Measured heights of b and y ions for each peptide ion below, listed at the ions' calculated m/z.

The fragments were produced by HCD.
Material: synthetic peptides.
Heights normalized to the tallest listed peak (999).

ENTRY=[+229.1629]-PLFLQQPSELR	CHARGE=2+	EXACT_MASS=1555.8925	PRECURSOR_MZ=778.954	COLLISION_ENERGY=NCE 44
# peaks
175.119(799) y1
288.203(779) y2
327.223(100) b1
417.246(70) y3
440.307(769) b2
504.278(30) y4
587.375(999) b3
601.330(350) y5
700.460(490) b4
729.389(90) y6
828.518(330) b5
857.448(100) y7
956.577(120) b6
970.532(120) y8
1117.600(90) y9
1230.684(40) y10
1382.788(70) b10

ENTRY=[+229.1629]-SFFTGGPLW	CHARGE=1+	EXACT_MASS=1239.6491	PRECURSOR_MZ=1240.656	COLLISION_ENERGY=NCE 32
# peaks
205.097(10) y1
317.202(190) b1
318.181(20) y2
415.234(60) y3
464.271(400) b2
472.255(30) y4
611.339(659) b3
630.325(30) y6
712.387(589) b4
769.408(529) b5
777.393(20) y7
826.430(999) b6
923.482(160) b7
924.461(20) y8
1036.567(519) b8

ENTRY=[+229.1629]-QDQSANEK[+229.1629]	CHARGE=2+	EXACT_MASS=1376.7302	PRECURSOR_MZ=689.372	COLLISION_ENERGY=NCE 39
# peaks
358.229(390) b1
376.276(529) y1
473.256(999) b2
505.318(180) y2
601.314(200) b3
619.361(150) y3
688.346(260) b4
690.398(260) y4
759.383(120) b5
777.430(270) y5
873.426(170) b6
905.489(330) y6
1002.469(190) b7
1020.516(549) y7

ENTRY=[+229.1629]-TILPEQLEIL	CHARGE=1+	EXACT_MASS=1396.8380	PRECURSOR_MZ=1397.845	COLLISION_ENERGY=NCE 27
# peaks
331.218(100) b1
444.302(290) b2
557.386(999) b3
654.439(20) b4
783.481(150) b5
841.467(170) y7
911.540(170) b6
954.551(40) y8
1024.624(160) b7
1153.667(160) b8
1266.751(80) b9

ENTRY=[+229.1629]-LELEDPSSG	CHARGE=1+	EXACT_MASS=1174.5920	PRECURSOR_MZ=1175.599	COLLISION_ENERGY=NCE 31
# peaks
343.254(50) b1
347.156(20) y4
472.297(110) b2
585.381(80) b3
714.424(170) b4
829.450(999) b5
926.503(10) b6
1013.535(30) b7
1100.567(20) b8

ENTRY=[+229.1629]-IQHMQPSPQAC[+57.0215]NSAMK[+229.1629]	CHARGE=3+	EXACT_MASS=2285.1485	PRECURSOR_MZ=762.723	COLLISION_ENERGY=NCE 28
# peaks
304.690(70) b3^2+
343.254(50) b1
370.210(120) b4^2+
376.276(250) y1
434.239(939) b5^2+
470.233(50) y6^2+
471.313(60) b2
482.765(70) b6^2+
507.316(330) y2
526.281(430) b7^2+
578.353(310) y3
608.372(240) b3
618.307(999) y9^2+
638.837(440) b9^2+
665.385(370) y4
674.356(350) b10^2+
710.350(490) y11^2+
739.412(350) b4
754.371(270) b11^2+
779.428(350) y5
811.392(230) b12^2+
854.908(150) b13^2+
867.471(779) b5
890.427(80) b14^2+
939.459(330) y6
955.947(50) b15^2+
1010.496(330) y7
1051.556(420) b7
1235.607(330) y9
1419.692(110) y11

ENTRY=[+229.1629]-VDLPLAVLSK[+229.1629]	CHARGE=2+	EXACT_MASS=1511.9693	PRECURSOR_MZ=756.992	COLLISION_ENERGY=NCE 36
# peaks
329.239(140) b1
376.276(150) y1
444.266(999) b2
463.308(250) y2
557.350(440) b3
576.392(240) y3
654.402(60) b4
675.460(160) y4
746.497(160) y5
767.486(150) b5
838.524(210) b6
859.581(70) y6
937.592(150) b7
956.634(619) y7
1050.676(70) b8
1069.718(250) y8
1137.708(30) b9
1184.745(160) y9

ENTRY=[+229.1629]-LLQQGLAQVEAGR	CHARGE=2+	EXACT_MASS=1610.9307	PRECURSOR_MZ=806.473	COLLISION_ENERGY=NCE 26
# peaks
175.119(130) y1
232.140(50) y2
303.178(759) y3
343.254(999) b1
432.220(200) y4
456.338(729) b2
531.289(140) y5
584.397(470) b3
712.456(420) b4
730.384(230) y7
843.468(110) y8
882.561(360) b6
900.490(480) y9
953.598(240) b7
1028.548(390) y10
1081.657(260) b8
1156.607(629) y11
1180.725(270) b9
1269.691(939) y12
1309.768(500) b10
1380.805(70) b11
1437.826(120) b12

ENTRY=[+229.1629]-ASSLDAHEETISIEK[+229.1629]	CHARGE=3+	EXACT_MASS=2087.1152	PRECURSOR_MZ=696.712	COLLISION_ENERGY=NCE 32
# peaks
376.276(624) y1
456.243(500) b7^2+
505.318(500) y2
520.764(749) b8^2+
585.285(749) b9^2+
618.402(250) y3
635.809(624) b10^2+
692.351(125) b11^2+
703.382(500) b5
705.434(999) y4
774.419(624) b6
818.518(250) y5
919.566(250) y6
1048.609(250) y7
1177.651(250) y8

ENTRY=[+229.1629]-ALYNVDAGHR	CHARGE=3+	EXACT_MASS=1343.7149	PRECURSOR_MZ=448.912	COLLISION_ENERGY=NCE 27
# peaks
156.593(20) y2^2+
175.119(70) y1
185.103(30) y3^2+
220.622(120) y4^2+
278.135(100) y5^2+
301.207(60) b1
312.178(40) y2
327.670(60) y6^2+
369.199(280) y3
384.691(20) y7^2+
414.291(579) b2
440.236(609) y4
555.263(999) y5
577.355(559) b3
654.332(180) y6
691.398(949) b4
768.375(40) y7
790.466(60) b5
905.493(50) b6

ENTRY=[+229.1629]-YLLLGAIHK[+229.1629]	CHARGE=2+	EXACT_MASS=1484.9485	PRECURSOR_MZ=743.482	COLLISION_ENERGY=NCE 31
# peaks
376.276(999) y1
393.234(300) b1
506.318(759) b2
513.335(999) y2
619.402(659) b3
626.419(290) y3
732.486(869) b4
754.477(849) y5
860.544(340) b6
867.561(839) y6
973.628(310) b7
980.645(300) y7

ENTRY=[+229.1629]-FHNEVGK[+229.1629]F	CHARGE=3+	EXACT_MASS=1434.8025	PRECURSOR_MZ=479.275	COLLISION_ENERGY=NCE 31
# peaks
166.086(110) y1
257.652(140) b2^2+
314.674(529) b3^2+
377.239(140) b1
379.195(679) b4^2+
428.729(50) b5^2+
457.240(20) b6^2+
514.298(380) b2
523.344(110) y2
580.366(999) y3
628.340(100) b3
679.434(380) y4
757.383(90) b4
808.477(80) y5
922.520(30) y6

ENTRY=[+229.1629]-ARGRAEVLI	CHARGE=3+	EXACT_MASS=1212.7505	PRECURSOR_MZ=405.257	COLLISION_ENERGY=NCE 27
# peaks
132.102(699) y1
229.158(80) b2^2+
245.186(180) y2
335.719(60) b4^2+
371.238(60) b5^2+
435.759(979) b6^2+
485.293(899) b7^2+
541.835(999) b8^2+
544.334(20) y5